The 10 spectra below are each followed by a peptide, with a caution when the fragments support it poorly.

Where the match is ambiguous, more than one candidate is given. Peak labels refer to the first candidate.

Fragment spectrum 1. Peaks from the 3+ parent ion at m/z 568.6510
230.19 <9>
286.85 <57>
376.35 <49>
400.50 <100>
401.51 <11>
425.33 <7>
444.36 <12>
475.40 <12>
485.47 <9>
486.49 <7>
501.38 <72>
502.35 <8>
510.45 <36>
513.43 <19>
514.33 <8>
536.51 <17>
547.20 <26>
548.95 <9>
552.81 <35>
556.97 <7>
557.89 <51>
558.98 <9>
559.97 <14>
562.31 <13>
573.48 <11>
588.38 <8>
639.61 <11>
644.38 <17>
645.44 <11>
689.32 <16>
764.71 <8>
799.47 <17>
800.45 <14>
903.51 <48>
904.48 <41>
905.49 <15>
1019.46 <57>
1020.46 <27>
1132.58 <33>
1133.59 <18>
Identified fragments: no ion series assigned
Rank 1: no reliable match

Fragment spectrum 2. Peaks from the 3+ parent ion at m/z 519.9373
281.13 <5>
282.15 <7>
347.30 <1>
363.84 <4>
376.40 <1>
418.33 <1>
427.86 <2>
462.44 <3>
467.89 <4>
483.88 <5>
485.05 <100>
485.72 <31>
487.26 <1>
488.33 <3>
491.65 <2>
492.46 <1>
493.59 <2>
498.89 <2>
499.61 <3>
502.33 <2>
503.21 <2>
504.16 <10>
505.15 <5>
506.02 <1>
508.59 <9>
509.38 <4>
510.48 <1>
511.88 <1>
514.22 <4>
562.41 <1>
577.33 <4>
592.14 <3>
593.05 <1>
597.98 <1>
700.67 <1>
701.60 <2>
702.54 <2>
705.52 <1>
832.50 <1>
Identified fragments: no ion series assigned
Rank 1: not identified

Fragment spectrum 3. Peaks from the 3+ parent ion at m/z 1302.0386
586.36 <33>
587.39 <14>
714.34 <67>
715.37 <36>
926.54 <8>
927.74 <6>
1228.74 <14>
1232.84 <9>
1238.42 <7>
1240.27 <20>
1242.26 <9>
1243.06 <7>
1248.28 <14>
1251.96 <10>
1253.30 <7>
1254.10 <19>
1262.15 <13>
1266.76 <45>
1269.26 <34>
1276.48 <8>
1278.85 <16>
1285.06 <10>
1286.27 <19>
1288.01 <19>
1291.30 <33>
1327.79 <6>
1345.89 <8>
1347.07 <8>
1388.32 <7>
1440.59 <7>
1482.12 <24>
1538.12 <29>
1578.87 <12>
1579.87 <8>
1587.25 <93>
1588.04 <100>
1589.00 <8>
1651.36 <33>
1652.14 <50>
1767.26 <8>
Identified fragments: no ion series assigned
Rank 1: no reliable match

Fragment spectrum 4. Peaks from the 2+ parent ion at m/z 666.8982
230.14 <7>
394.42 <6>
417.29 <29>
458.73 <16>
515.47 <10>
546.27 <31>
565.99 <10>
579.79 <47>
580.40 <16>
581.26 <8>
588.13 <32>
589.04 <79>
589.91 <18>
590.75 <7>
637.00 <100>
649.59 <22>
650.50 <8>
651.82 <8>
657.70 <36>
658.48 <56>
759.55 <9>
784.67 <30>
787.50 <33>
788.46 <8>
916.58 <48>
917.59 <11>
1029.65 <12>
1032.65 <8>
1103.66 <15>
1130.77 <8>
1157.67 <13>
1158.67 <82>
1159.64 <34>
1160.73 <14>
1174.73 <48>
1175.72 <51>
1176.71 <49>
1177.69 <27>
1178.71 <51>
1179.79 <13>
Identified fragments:
y3 417.29
y4 546.27
y6 1032.65
b3 787.50
b4 916.58
b4++ 458.73
b5 1029.65
b5++ 515.47
b6 1158.67
b6++ 579.79
a3 759.55
p-H2O++ 657.70
b3 isotope 788.46
b4 isotope 917.59
b6 isotope 1159.64
Rank 1: (tmt)-AK(tmt)EELER, likely

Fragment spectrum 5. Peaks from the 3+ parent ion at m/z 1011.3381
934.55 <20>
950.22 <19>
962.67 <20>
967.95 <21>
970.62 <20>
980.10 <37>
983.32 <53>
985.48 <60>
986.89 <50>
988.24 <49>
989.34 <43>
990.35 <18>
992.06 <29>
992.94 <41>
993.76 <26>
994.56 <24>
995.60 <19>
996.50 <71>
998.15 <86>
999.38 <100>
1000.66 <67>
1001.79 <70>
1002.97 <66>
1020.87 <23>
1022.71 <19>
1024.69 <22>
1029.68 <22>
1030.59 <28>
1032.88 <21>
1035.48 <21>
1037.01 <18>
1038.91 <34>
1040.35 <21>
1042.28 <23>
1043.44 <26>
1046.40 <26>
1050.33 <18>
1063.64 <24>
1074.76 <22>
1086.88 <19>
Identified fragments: no ion series assigned
Rank 1: unknown

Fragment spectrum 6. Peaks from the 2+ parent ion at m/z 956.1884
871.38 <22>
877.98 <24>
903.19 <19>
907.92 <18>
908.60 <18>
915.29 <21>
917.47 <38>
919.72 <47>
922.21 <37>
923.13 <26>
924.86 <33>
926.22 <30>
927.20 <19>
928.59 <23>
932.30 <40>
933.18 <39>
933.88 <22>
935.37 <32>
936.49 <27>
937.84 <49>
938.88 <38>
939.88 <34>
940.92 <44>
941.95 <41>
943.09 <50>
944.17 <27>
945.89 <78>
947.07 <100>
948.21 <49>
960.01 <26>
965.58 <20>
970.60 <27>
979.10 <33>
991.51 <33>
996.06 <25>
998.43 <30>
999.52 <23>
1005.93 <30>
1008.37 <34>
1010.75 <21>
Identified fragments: no ion series assigned
Rank 1: no confident match

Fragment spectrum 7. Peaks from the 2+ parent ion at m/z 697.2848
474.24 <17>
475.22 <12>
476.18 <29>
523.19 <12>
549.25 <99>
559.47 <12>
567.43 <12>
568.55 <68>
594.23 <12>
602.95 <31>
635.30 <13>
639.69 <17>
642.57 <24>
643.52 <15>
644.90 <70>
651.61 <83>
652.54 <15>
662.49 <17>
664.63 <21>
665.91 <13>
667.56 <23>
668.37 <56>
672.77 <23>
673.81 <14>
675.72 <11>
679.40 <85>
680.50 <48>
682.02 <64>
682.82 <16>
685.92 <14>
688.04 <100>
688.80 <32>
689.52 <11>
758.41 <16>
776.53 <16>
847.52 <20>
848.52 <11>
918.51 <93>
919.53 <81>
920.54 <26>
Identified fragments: no ion series assigned
Rank 1: no peptide assigned

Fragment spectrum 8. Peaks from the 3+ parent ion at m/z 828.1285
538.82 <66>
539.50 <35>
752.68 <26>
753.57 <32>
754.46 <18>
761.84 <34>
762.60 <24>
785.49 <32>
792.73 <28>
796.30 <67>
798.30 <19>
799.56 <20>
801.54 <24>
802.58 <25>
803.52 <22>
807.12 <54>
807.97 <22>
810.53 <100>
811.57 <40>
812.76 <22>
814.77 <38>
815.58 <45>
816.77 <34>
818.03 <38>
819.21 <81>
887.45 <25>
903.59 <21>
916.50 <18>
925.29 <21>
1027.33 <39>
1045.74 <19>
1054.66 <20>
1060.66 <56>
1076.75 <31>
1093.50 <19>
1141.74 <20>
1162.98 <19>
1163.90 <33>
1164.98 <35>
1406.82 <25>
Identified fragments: no ion series assigned
Rank 1: none found

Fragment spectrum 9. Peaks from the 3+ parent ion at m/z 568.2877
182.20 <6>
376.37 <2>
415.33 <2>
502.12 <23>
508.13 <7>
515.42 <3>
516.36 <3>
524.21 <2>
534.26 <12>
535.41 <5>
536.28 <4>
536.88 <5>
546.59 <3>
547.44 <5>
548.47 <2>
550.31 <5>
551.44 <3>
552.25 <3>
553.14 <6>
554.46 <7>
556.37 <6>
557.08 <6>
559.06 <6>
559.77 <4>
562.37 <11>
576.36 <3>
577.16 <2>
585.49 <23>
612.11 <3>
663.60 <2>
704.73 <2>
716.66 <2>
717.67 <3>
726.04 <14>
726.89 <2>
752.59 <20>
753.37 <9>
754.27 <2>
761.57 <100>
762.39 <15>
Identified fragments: no ion series assigned
Rank 1: not identified

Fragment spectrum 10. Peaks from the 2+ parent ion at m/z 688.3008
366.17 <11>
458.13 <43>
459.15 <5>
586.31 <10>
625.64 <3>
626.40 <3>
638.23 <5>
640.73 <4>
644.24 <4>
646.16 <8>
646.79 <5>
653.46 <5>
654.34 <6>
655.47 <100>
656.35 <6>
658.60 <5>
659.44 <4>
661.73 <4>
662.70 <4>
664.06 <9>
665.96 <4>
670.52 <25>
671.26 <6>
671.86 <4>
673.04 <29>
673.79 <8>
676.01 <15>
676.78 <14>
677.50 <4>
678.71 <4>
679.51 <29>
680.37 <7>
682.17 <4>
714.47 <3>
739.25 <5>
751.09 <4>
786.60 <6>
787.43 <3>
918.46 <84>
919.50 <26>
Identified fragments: no ion series assigned
Rank 1: unknown

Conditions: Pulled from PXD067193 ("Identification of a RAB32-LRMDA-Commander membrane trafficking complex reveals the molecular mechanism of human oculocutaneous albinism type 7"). This one is from Homo sapiens. Experimental condition: material: GFP-trap pulldown from cultured cells; treatment: GFP-trap pull-down; method: TMT 10plex, high-pH fractionated, SPS-MS3, Proteome Discoverer result file. The digest was prepared with trypsin. The method of fragmentation was CID. Low-resolution MS/MS; allow 0.5 m/z on fragment masses.